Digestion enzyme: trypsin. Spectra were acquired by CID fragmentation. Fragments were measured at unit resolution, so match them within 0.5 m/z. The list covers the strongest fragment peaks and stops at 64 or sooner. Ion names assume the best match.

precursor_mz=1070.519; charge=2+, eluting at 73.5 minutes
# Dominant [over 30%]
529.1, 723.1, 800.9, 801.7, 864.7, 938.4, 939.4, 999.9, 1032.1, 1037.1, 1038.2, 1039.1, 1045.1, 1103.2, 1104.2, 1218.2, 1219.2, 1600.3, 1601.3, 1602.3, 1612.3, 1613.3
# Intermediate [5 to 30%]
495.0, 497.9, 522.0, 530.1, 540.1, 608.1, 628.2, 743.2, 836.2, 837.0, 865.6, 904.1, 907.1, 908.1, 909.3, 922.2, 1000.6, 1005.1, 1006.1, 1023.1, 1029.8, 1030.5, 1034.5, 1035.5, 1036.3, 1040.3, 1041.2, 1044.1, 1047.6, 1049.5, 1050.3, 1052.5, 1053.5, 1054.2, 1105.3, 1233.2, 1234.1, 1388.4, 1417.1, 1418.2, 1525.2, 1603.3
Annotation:
- 800.9: y16++
- 938.4: y19++
- 1103.2: y11
- 1104.2: y11 isotope
- 1218.2: y12
- 1037.1: b10
- 723.1: y7
- 864.7: y18++
- 1219.2: y12 isotope
- 522.0: b5-H2O
- 540.1: b5
- 836.2: y8
- 907.1: y9
- 1388.4: y14
- 922.2: b9
- 1233.2: b12
- 904.1: b9-H2O
- 608.1: y6
- 837.0: y8 isotope
- 495.0: y5
- 1234.1: b12 isotope
Assignment: TYFGAPDGLDPVALDLGSM[+15.9949]GK, near certain
Intensity explained: 40% | Bonds covered: 11 of 20 | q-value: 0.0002 | Order taken from the database: T1-Y2, G4-A5, P6-D7, G8-L9, P11-V12, G17-K21